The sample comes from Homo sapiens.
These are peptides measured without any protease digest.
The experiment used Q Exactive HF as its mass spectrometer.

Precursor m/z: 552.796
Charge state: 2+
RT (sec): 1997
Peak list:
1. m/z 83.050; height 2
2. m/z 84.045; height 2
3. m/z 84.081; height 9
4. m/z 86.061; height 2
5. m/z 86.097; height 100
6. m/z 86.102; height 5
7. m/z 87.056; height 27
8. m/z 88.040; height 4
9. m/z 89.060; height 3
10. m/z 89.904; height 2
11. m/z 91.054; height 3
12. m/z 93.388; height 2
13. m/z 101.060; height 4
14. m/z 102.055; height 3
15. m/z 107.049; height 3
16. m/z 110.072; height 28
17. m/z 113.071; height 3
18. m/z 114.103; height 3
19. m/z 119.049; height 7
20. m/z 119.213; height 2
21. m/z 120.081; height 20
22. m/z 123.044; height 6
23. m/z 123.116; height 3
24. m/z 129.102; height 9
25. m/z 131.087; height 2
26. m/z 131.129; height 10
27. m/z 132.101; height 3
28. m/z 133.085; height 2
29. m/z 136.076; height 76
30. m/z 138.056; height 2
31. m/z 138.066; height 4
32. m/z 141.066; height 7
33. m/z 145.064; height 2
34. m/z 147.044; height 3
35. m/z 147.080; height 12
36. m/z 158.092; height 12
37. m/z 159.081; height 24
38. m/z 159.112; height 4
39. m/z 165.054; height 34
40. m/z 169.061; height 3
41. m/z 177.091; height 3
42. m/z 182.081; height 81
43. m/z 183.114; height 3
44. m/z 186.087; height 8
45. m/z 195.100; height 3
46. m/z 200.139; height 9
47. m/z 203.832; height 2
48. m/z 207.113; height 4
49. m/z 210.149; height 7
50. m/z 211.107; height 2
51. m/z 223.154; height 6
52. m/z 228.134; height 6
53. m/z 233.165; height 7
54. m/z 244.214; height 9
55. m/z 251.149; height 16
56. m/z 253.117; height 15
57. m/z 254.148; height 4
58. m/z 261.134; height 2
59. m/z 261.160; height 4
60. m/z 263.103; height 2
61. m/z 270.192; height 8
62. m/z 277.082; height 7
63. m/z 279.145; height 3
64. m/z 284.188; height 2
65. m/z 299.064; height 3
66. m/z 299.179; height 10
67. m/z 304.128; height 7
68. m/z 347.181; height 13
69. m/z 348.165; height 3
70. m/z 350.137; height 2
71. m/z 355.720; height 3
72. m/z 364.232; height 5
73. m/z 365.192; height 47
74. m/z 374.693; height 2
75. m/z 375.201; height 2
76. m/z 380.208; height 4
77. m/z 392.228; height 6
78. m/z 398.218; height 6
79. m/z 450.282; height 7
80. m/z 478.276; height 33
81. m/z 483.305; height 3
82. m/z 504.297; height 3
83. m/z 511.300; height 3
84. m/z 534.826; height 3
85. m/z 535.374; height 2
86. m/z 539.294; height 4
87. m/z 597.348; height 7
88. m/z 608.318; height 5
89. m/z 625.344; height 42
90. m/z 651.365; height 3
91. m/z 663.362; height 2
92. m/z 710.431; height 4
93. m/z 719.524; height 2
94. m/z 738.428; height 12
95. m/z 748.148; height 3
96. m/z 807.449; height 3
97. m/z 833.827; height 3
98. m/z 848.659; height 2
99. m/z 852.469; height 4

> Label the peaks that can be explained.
{"y1": 182.081, "y2": 253.117, "b2": 228.134, "b3": 365.192, "b4": 478.276, "b5": 625.344, "b6": 738.428, "b7": 852.469, "y3-NH3": 350.137, "b2-NH3": 211.107, "b3-H2O": 347.181, "b3-NH3": 348.165, "b5-NH3": 608.318, "a1": 87.056, "a2": 200.139, "a4": 450.282, "a5": 597.348, "a6": 710.431, "int NA-CO": 158.092, "int NA": 186.087, "int LH-CO": 223.154, "int LF-CO": 233.165, "int LH": 251.149, "int LF": 261.160, "int LHL": 364.232, "int FIN": 375.201, "int HLF": 398.218, "int LHLF": 511.300, "L/I immonium": 86.097, "H immonium": 110.072, "F immonium": 120.081, "Y immonium": 136.076}

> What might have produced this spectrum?
1. NLHLFINAY (confidence 99%)

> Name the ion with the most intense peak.
The ion observed at m/z 86.097 is L/I immonium. It represents the immonium ion of leucine or isoleucine.

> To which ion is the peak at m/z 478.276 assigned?
m/z 478.276 is due to b4, that is, the first 4 residues (NLHL), charge 1+.